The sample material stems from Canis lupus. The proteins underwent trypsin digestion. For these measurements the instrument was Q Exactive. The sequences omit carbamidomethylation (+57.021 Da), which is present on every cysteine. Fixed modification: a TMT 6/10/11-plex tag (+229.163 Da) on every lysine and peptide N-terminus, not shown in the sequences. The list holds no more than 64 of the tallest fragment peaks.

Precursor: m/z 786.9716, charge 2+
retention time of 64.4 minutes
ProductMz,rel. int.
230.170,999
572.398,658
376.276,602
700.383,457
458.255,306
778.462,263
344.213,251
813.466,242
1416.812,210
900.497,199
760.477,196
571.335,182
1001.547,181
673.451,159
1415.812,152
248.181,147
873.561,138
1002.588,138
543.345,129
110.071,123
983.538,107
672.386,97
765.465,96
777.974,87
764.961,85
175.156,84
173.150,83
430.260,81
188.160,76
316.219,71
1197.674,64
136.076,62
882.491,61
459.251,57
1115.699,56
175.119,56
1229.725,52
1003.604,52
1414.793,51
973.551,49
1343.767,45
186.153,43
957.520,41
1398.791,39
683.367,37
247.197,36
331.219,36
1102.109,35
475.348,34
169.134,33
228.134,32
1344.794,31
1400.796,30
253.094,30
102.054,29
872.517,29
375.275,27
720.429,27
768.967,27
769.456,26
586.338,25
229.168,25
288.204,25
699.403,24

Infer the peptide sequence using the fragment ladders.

The neutral mass calculated from the precursor m/z 786.9716 and charge 2+ is 1571.929 Da.

y ladder, starting at 19.018 for water plus a proton, read from the C-terminus:
y1 376.276: +357.258 = K(+229.16)
y2 475.348: +99.072 = V
y3 572.398: +97.050 = P
y4 673.451: +101.053 = T
y5 760.477: +87.026 = S
y6 873.561: +113.084 = L/I
y8 1115.699: +242.138 = a mass that would fit E + L/I
y9 1229.725: +114.026 = N
Subtracting the last y ion from MH+: 343.21 = N with the terminal +229.16

b ladder from the N-terminus, baseline proton = 1.007:
b1 344.213: +343.206 = N with the terminal +229.16
b2 458.255: +114.042 = N
b3 571.335: +113.080 = L/I
b4 700.383: +129.048 = E
b5 813.466: +113.083 = L/I
b6 900.497: +87.031 = S
b7 1001.547: +101.050 = T
b9 1197.674: +196.127 = a mass that would fit P + V
Last b ion to whole peptide (MH+, less water): 357.25 = K(+229.16)

So the match is NNLELSTPVK, and its mass works out to 1571.929 Da. The ladders do not distinguish L from I.

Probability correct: 99%
Peak labels:
ion	m/z
intact tag	230.170
y3	572.398
y1	376.276
b4	700.383
b2	458.255
precursor-NH3^2	778.462
b1	344.213
b5	813.466
b6	900.497
y5	760.477
b3	571.335
b7	1001.547
y4	673.451
y6	873.561
a3	543.345
b7-H2O	983.538
a4	672.386
precursor-H2O^2	777.974
a2	430.260
a1	316.219
b9	1197.674
b6-H2O	882.491
y8	1115.699
y9	1229.725
a7	973.551
y2	475.348
int NL	228.134
imm(E)	102.054